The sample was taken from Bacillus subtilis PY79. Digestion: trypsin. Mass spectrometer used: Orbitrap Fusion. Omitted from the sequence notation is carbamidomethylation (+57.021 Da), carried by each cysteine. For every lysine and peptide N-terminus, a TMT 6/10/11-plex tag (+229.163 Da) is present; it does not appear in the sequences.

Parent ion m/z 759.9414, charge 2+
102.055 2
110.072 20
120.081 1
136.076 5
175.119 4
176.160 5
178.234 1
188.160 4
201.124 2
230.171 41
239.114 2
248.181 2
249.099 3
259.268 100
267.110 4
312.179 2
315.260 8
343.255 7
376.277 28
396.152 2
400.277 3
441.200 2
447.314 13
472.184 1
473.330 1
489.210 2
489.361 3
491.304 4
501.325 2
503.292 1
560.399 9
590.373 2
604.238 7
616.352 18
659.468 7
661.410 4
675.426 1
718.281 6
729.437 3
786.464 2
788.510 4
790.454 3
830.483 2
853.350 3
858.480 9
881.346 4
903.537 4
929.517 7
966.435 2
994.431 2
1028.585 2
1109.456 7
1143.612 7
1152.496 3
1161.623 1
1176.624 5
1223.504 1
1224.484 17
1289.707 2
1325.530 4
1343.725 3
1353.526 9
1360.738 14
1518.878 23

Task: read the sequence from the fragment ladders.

The uncharged mass of the precursor at m/z 759.9414 (2+) is 1517.868 Da.

y ladder, starting at 19.018 for water plus a proton, read from the C-terminus:
y1 376.277: +357.259 = K(+229.16)
y2 491.304: +115.027 = D
y3 590.373: +99.069 = V
y4 661.410: +71.037 = A
y5 790.454: +129.044 = E
y6 903.537: +113.083 = L/I
y 1176.624: +273.087 = residues not identified by this step
From the final y ion to the full peptide (MH+): 342.25 = L/I with the terminal +229.16

b series read N-terminus first; origin at a proton (1.007):
b1 343.255: +342.248 = L/I with the terminal +229.16
b2 400.277: +57.022 = G
b3 501.325: +101.048 = T
b4 616.352: +115.027 = D
b5 729.437: +113.085 = L/I
b6 858.480: +129.043 = E
b7 929.517: +71.037 = A
b8 1028.585: +99.068 = V
b9 1143.612: +115.027 = D
Remainder from the last b ion to MH+ minus water: 357.25 = K(+229.16)

matched_peptide = IGTDIEAVDK; calculated_mass = 1517.871 Da. The steps do not tell L from I, so the letters chosen there are not shown by the ladders.

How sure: confident
Fragment assignments:
imm. E: 102.055
tag ion: 230.171
a1: 315.260
b1: 343.255
y1: 376.277
b2: 400.277
a3: 473.330
y2: 491.304
b3: 501.325
y3: 590.373
b4: 616.352
y4: 661.410
b5: 729.437
y5: 790.454
a6: 830.483
b6: 858.480
y6: 903.537
b7: 929.517
b8: 1028.585
b9: 1143.612
y9: 1176.624
precursor: 1518.878